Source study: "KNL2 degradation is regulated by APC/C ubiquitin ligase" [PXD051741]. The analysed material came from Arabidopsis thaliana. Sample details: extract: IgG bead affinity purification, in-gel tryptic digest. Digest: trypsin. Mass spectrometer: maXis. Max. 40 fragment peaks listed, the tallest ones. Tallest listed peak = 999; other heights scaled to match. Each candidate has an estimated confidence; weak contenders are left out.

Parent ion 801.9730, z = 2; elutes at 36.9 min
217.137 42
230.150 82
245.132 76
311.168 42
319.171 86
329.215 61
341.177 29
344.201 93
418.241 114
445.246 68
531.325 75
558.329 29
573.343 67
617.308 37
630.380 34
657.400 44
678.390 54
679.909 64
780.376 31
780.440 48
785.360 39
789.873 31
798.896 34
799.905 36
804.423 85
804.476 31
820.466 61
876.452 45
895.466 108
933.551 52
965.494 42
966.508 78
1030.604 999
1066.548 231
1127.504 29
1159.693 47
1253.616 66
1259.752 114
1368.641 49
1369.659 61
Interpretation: MIVTKPLYVALAQR
Conf.: almost certain
Chemical formula: C74H127N19O18S
Calculated monoisotopic mass: 1601.9327 Da
Error: -0.8 ppm
Intensity explained: 54%
Cleavages seen: 8 of 13
Neutral mass: 1601.931 Da
Stretches of unproven order: M1-I2, A10-R14
Fragment ions: 217.137 a2, 230.150 internal-TK, 245.132 b2, 344.201 b3, 445.246 b4, 558.329 y5, 573.343 b5, 630.380 y11(2+), 657.400 y6, 679.909 y12(2+), 820.466 y7, 933.551 y8, 1030.604 y9, 1259.752 y11